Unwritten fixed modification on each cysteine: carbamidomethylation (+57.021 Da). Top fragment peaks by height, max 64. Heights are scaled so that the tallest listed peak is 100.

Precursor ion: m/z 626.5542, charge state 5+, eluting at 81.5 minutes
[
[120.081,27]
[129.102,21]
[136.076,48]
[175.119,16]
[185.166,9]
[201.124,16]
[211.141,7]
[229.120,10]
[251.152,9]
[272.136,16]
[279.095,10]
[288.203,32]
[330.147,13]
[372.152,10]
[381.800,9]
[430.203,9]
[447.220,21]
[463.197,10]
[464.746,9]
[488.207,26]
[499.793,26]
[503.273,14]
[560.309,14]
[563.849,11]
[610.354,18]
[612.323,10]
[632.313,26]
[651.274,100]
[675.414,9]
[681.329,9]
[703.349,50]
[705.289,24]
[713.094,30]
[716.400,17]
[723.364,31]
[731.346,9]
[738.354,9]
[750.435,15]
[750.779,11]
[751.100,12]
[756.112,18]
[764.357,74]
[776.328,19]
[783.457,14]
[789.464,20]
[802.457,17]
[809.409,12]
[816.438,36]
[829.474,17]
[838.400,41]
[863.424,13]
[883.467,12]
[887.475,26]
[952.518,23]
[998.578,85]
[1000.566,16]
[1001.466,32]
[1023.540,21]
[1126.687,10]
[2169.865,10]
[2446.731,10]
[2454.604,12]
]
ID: RN(deam)SEYLVENALHLHLIVKPVYHTLIR
Reliability: 0.90
Lower-ranked matches: none in contention
Modifications: deamidation on N2
Share of listed intensity explained: 41%
Backbone bonds with an ion: 10 of 25
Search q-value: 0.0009
Stretches of unproven order: R1-N2, S3-E4, N9-K18, P19-V20, Y21-L24
Ion assignments: 651.274: b5, 998.578: y8, 764.357: b6, 136.076: Imm-Y, 288.203: y2, 713.094: y18+++, 499.793: y8++, 488.207: b4, 756.112: y19+++, 802.457: y6, 175.119: y1, 201.124: internal-VE-CO, 272.136: b2, 863.424: b7, 229.120: internal-VE, 251.152: internal-LH

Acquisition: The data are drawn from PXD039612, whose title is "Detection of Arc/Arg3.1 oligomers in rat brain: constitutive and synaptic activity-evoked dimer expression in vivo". Species of origin: Rattus norvegicus. Peptides were generated by digestion with trypsin. Instrument = Orbitrap Exploris 480; fragmentation = HCD.